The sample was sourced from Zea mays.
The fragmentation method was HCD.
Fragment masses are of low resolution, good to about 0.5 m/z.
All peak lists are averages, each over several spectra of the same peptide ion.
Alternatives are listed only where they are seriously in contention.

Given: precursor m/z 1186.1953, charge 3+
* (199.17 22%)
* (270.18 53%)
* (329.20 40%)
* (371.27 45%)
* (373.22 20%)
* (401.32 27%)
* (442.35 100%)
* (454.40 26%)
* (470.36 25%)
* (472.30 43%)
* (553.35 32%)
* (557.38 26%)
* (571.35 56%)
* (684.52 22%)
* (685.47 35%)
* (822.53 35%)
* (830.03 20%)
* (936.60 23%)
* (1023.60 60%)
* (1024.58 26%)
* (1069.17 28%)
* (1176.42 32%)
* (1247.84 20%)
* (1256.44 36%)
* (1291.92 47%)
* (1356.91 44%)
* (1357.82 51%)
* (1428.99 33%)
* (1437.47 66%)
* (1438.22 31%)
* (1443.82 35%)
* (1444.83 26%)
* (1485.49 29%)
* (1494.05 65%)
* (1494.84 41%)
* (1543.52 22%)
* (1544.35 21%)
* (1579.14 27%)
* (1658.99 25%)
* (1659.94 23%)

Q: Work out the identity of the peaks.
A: {"329.20": "y3+ +GPR", "442.35": "y4+ +I", "557.38": "y5+ +D", "685.47": "y6+ +Q", "822.53": "y7+ +H", "936.60": "y8+ +N", "1023.60": "y9+ +S", "1356.91": "y12+ +GLY", "1443.82": "y13+ +S", "1658.99": "y15+ +SQ", "830.03": "y15++", "1176.42": "y22++", "1256.44": "y23++ +C[+57.0215]", "1291.92": "y24++ +A", "1437.47": "y26++ +C[+57.0215]M", "1494.05": "y27++ +L", "1543.52": "y28++ +V", "1579.14": "y29++ +A", "199.17": "b2+ +TP", "270.18": "b3+ +A", "401.32": "b4+ +M", "472.30": "b5+ +A", "571.35": "b6+ +V", "684.52": "b7+ +L", "1247.84": "y23-NH3++", "454.40": "b5-H2O+", "553.35": "b6-H2O+", "373.22": "a4+", "1024.58": "y9+ isotope", "1444.83": "y13+ isotope", "1659.94": "y15+ isotope"}

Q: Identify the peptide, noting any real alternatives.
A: TPAMAVLC[+57.0215]MAC[+57.0215]SQGSDAFSQSGLYSNHQDIGPR [very strong, 99%]

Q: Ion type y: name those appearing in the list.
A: y3, y4, y5, y6, y7, y8, y9, y12, y13, y15, y22, y23, y24, y26, y27, y28 and y29.

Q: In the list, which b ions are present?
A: b2, b3, b4, b5, b6 and b7.

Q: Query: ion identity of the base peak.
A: You are looking at y4+ at m/z 442.35, which corresponds to the last 4 residues (IGPR), charge 1+.

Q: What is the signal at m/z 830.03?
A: Identity of m/z 830.03: y15++ - the last 15 residues (SQSGLYSNHQDIGPR), charge 2+.